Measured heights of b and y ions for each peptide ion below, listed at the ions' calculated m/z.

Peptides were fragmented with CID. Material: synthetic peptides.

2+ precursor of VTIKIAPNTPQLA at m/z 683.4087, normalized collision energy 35
313.715 [30] b6++;
428.250 [170] y4+;
442.302 [40] b4+;
529.298 [40] y5+;
555.386 [110] b5+;
582.343 [140] b11++;
583.351 [40] y11++;
626.424 [999] b6+;
633.874 [20] y12++;
638.885 [290] b12++;
643.341 [20] y6+;
723.476 [60] b7+;
740.394 [849] y7+;
811.431 [120] y8+;
837.519 [50] b8+;
924.515 [80] y9+;
938.567 [260] b9+;
1052.610 [30] y10+;
1163.678 [50] b11+;
1165.694 [10] y11+

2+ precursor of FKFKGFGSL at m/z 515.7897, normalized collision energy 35
219.134 [20] y2+;
276.155 [270] y3+;
423.224 [70] y4+;
442.255 [170] y8++;
450.242 [150] b8++;
480.245 [60] y5+;
551.334 [70] b4+;
608.355 [110] b5+;
755.409 [999] y7+;
812.445 [40] b7+;
883.504 [20] y8+;
899.477 [40] b8+

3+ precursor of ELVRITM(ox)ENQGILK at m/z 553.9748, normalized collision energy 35
187.144 [67] y3++;
215.655 [67] y4++;
243.134 [89] b2+;
249.655 [44] b4++;
260.197 [688] y2+;
279.684 [44] y5++;
336.706 [67] y6++;
342.202 [22] b3+;
356.721 [44] b6++;
373.281 [133] y3+;
401.227 [89] y7++;
430.302 [599] y4+;
474.745 [222] y8++;
494.760 [67] b8++;
498.303 [67] b4+;
525.268 [999] y9++;
558.361 [178] y5+;
581.810 [89] y10++;
611.388 [44] b5+;
615.811 [67] b10++;
644.322 [133] b11++;
659.861 [577] y11++;
672.404 [533] y6+;
700.864 [488] b12++;
709.395 [511] y12++;
712.435 [89] b6+;
757.406 [155] b13++;
765.937 [155] y13++;
801.446 [533] y7+;
859.471 [44] b7+;
948.482 [200] y8+;
1049.530 [44] y9+

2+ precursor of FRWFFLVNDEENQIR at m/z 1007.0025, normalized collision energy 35
304.177 [30] b2+;
416.262 [20] y3+;
490.256 [20] b3+;
530.305 [220] y4+;
637.325 [30] b4+;
659.347 [170] y5+;
784.393 [70] b5+;
788.390 [999] y6+;
855.418 [10] y13++;
863.405 [40] b13++;
897.477 [120] b6+;
903.417 [80] y7+;
933.468 [50] y14++;
996.545 [100] b7+;
1017.460 [190] y8+;
1110.588 [90] b8+;
1116.528 [190] y9+;
1225.615 [959] b9+;
1229.612 [170] y10+;
1354.658 [160] b10+;
1376.680 [140] y11+;
1483.700 [190] b11+;
1523.749 [80] y12+;
1597.743 [40] b12+;
1709.828 [170] y13+;
1725.802 [30] b13+;
1838.886 [70] b14+

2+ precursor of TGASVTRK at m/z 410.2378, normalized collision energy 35
147.113 [53] y1+;
159.076 [533] b2+;
230.114 [386] b3+;
295.685 [160] y5++;
303.214 [40] y2+;
317.146 [160] b4+;
331.203 [932] y6++;
337.185 [53] b7++;
359.714 [653] y7++;
404.262 [786] y3+;
416.214 [40] b5+;
503.330 [440] y4+;
590.362 [999] y5+;
661.399 [266] y6+;
673.363 [120] b7+;
718.421 [53] y7+

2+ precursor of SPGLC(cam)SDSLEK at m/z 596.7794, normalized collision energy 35
185.092 [40] b2+;
242.114 [150] b3+;
276.155 [30] y2+;
355.198 [160] b4+;
389.239 [30] y3+;
419.684 [150] y7++;
476.271 [200] y4+;
504.737 [60] y9++;
515.228 [70] b5+;
553.263 [709] y10++;
591.298 [50] y5+;
678.330 [340] y6+;
717.287 [130] b7+;
804.319 [10] b8+;
838.361 [999] y7+;
917.403 [40] b9+;
951.445 [120] y8+;
1008.467 [340] y9+;
1046.446 [100] b10+;
1105.519 [20] y10+

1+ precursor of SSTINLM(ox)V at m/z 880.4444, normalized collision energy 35
265.122 [110] y2+;
276.119 [10] b3+;
378.206 [320] y3+;
389.203 [30] b4+;
492.249 [649] y4+;
503.246 [160] b5+;
605.333 [260] y5+;
616.330 [999] b6+;
706.380 [320] y6+;
763.365 [949] b7+;
793.412 [10] y7+

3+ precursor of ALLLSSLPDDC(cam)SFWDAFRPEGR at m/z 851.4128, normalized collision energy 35
298.213 [20] b3+;
411.297 [20] b4+;
498.329 [20] b5+;
567.278 [30] y9++;
585.361 [30] b6+;
698.445 [70] b7+;
795.497 [10] b8+;
821.857 [20] y13++;
927.897 [999] y15++;
984.439 [140] y16++;
1027.955 [210] y17++;
1071.471 [400] y18++;
1128.013 [140] y19++;
1184.555 [30] y20++;
1185.582 [10] b11+

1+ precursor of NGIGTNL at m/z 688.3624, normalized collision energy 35
246.145 [210] y2+;
285.156 [440] b3+;
342.177 [170] b4+;
347.193 [230] y3+;
404.214 [999] y4+;
443.225 [579] b5+;
517.298 [689] y5+;
557.268 [539] b6+;
574.320 [430] y6+

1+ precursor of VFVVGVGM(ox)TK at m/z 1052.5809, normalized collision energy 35
346.213 [50] b3+;
395.196 [100] y3+;
445.281 [40] b4+;
452.217 [480] y4+;
502.302 [270] b5+;
551.286 [170] y5+;
601.371 [230] b6+;
608.307 [999] y6+;
658.392 [160] b7+;
707.376 [669] y7+;
805.428 [180] b8+;
806.444 [390] y8+;
906.475 [240] b9+;
953.512 [50] y9+

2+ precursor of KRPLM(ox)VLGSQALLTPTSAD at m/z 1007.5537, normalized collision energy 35
393.162 [20] y4+;
490.214 [612] y5+;
563.824 [20] b10++;
591.262 [387] y6+;
599.342 [41] b11++;
642.376 [20] b5+;
655.884 [41] b12++;
704.346 [122] y7+;
712.426 [102] b13++;
741.444 [61] b6+;
762.950 [326] b14++;
811.477 [61] b15++;
817.430 [61] y8+;
854.528 [163] b7+;
862.000 [143] b16++;
888.467 [82] y9+;
905.516 [143] b17++;
911.549 [82] b8+;
941.035 [999] b18++;
943.506 [428] y18++;
998.582 [306] b9+;
1103.558 [20] y11+;
1126.640 [102] b10+;
1160.579 [41] y12+;
1197.677 [143] b11+;
1273.663 [41] y13+;
1310.761 [265] b12+;
1423.845 [673] b13+;
1524.893 [469] b14+;
1729.904 [41] y17+

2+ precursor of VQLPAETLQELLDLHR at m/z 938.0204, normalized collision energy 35
312.178 [40] y2+;
341.218 [40] b3+;
425.262 [110] y3+;
512.283 [20] y8++;
540.289 [160] y4+;
638.351 [30] b6+;
653.373 [120] y5+;
683.870 [20] y11++;
739.398 [30] b7+;
766.457 [110] y6+;
767.915 [999] y13++;
824.457 [559] y14++;
852.483 [40] b8+;
888.486 [20] y15++;
895.500 [120] y7+;
980.541 [30] b9+;
1023.558 [130] y8+;
1109.584 [50] b10+;
1136.642 [80] y9+;
1222.668 [50] b11+;
1237.690 [120] y10+;
1335.752 [50] b12+;
1366.733 [40] y11+;
1437.770 [20] y12+;
1450.779 [50] b13+;
1534.822 [300] y13+;
1563.863 [20] b14+;
1647.906 [40] y14+;
1700.922 [50] b15+